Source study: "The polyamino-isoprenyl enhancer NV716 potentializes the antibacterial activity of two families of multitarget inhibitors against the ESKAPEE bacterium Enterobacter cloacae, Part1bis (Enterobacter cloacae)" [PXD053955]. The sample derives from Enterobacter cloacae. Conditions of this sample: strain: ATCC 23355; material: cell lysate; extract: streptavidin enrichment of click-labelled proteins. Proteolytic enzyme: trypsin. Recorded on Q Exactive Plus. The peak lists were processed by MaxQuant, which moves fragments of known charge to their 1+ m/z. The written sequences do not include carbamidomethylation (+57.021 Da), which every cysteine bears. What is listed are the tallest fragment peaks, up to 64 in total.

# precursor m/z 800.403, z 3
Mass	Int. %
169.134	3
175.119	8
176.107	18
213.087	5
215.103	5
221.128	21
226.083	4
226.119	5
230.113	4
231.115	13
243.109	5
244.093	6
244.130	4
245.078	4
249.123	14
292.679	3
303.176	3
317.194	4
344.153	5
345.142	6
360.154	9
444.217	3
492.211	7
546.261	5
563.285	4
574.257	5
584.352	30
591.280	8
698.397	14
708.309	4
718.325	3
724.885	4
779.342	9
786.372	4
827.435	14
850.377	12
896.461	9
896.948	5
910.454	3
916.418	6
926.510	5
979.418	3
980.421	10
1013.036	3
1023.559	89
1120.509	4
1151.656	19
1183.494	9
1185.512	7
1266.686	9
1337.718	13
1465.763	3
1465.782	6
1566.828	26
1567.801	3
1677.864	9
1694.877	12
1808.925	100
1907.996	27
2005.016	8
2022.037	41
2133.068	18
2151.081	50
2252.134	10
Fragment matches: y1+ 175.119, a2+ 221.128, EN-H2O internal 226.083, QT internal 230.113, b2-H2O+ 231.115, NQ internal 243.109, EN internal 244.093, DK internal 244.130, b2+ 249.123, y6++ 292.679, y3+ 317.194, TEN internal 345.142, b3-H2O+ 360.154, b4+ 492.211, a5+ 563.285, b5-NH3+ 574.257, y6+ 584.352, b5+ 591.280, y7+ 698.397, y14-NH3++ 724.885, y8+ 827.435, y17-NH3++ 896.461, b8-H2O+ 916.418, y9+ 926.510, y10+ 1023.559, y11+ 1151.656, y12+ 1266.686, y13+ 1337.718, y14+ 1465.782, y15+ 1566.828, y16-NH3+ 1677.864, y16+ 1694.877, y17+ 1808.925, y18+ 1907.996, y19-NH3+ 2005.016, y19+ 2022.037, y20-H2O+ 2133.068, y20+ 2151.081, y21+ 2252.134
Proposed sequence: FTENVNQTQADKPVENPGIAAR, probability 0.99
PTMs: none; Theoretical neutral mass: 2398.1877 Da; Cleavages seen: 18 of 21; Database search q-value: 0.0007; Observed mass: 2398.187 Da; Order taken from the database: P17-I19